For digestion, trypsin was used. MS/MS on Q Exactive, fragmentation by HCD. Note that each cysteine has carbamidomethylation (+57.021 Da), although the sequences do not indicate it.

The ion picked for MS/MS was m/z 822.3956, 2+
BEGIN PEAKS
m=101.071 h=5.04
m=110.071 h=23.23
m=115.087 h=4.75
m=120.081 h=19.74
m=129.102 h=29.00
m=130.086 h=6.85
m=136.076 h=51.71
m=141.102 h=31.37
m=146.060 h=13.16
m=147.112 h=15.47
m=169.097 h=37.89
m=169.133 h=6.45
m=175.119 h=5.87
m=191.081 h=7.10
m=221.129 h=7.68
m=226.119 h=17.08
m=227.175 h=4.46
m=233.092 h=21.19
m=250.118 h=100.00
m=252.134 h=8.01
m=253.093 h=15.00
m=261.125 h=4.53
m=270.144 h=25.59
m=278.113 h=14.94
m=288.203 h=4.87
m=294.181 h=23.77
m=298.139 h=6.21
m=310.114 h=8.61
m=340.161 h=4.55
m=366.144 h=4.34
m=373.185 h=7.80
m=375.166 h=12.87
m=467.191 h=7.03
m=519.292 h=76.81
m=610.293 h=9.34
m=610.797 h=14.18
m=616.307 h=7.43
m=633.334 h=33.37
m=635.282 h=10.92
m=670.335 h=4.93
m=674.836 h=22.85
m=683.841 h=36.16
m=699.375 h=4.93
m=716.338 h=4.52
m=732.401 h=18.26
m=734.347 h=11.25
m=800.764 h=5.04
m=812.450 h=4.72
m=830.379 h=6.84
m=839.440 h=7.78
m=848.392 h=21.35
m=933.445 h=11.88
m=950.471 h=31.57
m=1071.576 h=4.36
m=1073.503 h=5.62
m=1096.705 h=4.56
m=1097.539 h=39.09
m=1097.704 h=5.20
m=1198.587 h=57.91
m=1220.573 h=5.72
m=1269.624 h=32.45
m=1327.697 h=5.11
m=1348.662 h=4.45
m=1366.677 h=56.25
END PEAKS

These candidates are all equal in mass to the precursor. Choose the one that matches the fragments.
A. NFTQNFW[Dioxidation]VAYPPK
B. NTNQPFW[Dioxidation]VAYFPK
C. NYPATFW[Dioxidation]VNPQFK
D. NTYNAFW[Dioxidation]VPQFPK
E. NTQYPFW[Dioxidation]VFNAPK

Answer: C (NYPATFW[Dioxidation]VNPQFK).

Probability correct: 0.90
Peak annotations:
  101.071 Q immonium
  120.081 F immonium
  129.102 y1-H2O
  130.086 y1-NH3
  136.076 Y immonium
  141.102 int PA-CO
  147.112 y1
  169.097 int PA
  226.119 int PQ
  250.118 a2
  252.134 int PAT-H2O
  261.125 int YP
  270.144 int PAT
  278.113 b2
  294.181 y2
  340.161 int NPQ
  366.144 int FW[Dioxidation]
  373.185 int PQF
  375.166 b3
  467.191 int TFW[Dioxidation]
  519.292 y4
  616.307 y5-NH3
  633.334 y5
  635.282 int PATFW[Dioxidation]
  674.836 y11-H2O^2+
  683.841 y11^2+
  732.401 y6
  734.347 int PATFW[Dioxidation]V
  933.445 y7-NH3
  950.471 y7
  1097.539 y8
  1198.587 y9
  1269.624 y10
  1348.662 y11-H2O
  1366.677 y11